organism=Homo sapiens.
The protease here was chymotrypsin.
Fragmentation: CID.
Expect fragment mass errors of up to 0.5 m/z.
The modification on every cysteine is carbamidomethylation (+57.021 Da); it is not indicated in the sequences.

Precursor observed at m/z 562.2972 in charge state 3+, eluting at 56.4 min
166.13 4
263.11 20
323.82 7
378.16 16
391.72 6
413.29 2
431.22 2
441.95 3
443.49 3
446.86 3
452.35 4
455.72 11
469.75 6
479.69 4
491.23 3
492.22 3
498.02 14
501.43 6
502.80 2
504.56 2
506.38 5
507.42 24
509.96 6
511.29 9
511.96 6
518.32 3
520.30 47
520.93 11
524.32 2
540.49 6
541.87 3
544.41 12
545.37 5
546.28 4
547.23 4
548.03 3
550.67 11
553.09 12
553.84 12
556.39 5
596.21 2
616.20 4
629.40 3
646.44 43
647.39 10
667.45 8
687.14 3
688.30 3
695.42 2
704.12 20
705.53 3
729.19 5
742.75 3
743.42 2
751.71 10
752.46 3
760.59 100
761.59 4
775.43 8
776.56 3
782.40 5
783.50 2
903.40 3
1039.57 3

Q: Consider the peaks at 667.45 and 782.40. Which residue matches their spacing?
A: Peak-to-peak difference 114.95; matches aspartate (D), residue mass 115.03.

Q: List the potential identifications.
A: SIRGPGVDQEPRNLF
ID confidence: confident

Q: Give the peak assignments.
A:
760.59  b14++
520.30  b10++
646.44  y5
507.42  b14+++
704.12  b13++
455.72  b9++
751.71  b14-H2O++
647.39  y5 iso1
511.29  b5
667.45  b7
775.43  y6
391.72  b8++
509.96  y8++
782.40  b8
452.35  y7++
166.13  y1
1039.57  b10
903.40  y7
776.56  y6 iso1
629.40  y5-NH3
783.50  b8 iso1

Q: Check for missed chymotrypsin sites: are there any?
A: 1 skipped, after L14.

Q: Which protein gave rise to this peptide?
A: Desmocollin-2 (DSC2, Q02487), residues 172 to 186.

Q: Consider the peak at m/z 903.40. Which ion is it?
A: m/z 903.40 represents y7, namely the last 7 residues (QEPRNLF), charge 1+.

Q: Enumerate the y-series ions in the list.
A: y1, y5, y6, y7 and y8.